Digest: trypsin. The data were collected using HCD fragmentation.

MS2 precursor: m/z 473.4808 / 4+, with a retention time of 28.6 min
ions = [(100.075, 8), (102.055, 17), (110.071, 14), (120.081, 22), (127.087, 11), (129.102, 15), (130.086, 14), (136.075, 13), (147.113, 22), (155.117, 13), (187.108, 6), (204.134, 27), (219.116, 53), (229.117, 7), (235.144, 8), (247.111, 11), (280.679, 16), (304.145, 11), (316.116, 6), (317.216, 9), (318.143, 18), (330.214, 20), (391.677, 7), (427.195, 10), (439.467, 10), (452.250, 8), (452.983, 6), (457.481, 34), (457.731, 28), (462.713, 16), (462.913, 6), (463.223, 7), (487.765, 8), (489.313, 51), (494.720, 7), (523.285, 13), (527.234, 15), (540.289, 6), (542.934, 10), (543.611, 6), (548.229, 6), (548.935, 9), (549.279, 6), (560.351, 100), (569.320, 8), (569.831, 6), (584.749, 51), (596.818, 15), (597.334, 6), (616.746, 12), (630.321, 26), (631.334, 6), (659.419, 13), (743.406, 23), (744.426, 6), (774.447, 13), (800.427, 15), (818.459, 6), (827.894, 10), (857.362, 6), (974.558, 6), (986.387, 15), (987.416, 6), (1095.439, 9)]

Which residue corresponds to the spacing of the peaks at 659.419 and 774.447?
Spacing 115.028 -> aspartate (D), residue mass 115.027.

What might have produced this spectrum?
M[Oxidation]VEEGHFAAEDVASRVK (very strong)

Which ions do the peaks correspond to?
imm(E)	102.055
imm(H)	110.071
imm(F)	120.081
y1-H2O	129.102
y1-NH3	130.086
y1	147.113
a2	219.116
internal-VE	229.117
b2	247.111
y5²⁺	280.679
internal-EEG	316.116
y6²⁺	330.214
y8²⁺	452.250
precursor-CH4SO⁴⁺	457.481
precursor-CH4SO⁴⁺ 13C	457.731
y13³⁺	462.913
y9²⁺	487.765
y4	489.313
y10²⁺	523.285
y15³⁺	548.935
y5	560.351
y11²⁺	596.818
b11²⁺	616.746
y6	659.419
y7	774.447

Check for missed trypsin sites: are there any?
Missed cleavage count: 1; located after R15.

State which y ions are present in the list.
y1, y4, y5, y6, y7, y8, y9, y10, y11, y13 and y15.